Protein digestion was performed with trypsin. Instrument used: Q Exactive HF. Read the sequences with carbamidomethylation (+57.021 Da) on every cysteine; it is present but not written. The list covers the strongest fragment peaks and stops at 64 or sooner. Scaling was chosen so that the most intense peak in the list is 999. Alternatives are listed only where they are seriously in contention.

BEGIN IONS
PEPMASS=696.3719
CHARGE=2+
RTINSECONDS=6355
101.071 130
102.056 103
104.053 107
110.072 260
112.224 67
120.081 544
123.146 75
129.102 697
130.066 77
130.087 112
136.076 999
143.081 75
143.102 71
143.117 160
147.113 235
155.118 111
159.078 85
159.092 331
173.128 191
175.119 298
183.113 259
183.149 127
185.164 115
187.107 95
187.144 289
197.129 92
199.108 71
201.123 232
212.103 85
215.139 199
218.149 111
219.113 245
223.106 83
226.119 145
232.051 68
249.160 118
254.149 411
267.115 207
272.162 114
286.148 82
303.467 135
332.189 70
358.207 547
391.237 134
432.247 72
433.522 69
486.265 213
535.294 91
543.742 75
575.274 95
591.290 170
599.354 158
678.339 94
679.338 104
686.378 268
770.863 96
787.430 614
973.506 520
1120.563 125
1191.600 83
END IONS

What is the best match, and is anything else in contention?
LSAFWTSLGAPNK, probability 99%

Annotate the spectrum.
F immonium (120.081) | y1-H2O (129.102) | y1-NH3 (130.087) | y1 (147.113) | W immonium (159.092) | a2 (173.128) | b2-H2O (183.113) | b2 (201.123) | internal-PN (212.103) | internal-AF (219.113) | internal-GAP (226.119) | b3-H2O (254.149) | b3 (272.162) | y3 (358.207) | y5 (486.265) | y6 (599.354) | y7 (686.378) | y8 (787.430) | y9 (973.506) | y10 (1120.563) | y11 (1191.600)

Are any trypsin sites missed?
Count: 0.

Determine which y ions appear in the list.
y1, y3, y5, y6, y7, y8, y9, y10 and y11.